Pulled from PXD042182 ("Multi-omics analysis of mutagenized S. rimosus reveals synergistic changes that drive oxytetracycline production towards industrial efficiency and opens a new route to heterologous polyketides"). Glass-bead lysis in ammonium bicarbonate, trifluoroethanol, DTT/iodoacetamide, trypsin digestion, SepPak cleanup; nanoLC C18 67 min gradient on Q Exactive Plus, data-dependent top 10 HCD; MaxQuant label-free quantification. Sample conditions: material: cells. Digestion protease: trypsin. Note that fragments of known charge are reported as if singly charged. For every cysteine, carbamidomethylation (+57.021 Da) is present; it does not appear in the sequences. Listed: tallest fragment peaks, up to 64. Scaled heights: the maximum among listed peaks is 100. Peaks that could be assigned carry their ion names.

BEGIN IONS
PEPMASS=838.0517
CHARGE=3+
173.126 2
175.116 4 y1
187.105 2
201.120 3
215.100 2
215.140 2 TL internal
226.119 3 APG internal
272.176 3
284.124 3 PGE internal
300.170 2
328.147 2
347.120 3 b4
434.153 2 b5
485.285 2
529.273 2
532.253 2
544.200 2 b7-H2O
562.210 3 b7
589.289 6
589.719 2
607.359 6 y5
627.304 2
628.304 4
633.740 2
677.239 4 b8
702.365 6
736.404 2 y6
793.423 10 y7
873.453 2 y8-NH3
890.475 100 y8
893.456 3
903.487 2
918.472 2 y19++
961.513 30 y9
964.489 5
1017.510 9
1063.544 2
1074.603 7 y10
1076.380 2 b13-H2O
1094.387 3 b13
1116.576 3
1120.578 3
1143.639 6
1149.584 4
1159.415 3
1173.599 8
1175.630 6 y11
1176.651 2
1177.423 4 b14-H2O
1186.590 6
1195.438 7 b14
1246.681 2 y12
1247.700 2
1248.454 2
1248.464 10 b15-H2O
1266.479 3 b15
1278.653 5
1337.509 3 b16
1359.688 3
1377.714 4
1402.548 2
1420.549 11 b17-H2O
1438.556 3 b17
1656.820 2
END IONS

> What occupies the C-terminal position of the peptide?
It is arginine (R).

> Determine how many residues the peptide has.
Peptide length = 27 residues.

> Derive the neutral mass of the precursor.
2511.133 Da, calculated as (m/z − 1.00728) × 3.

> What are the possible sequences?
#1 SGSDSGADGSGTDTAATLAPGESVFVR (firm, 99%)

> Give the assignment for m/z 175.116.
The ion at m/z 175.116 is y1, corresponding to the last residue (R), charge 1+.

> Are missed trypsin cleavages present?
Missed sites: 0.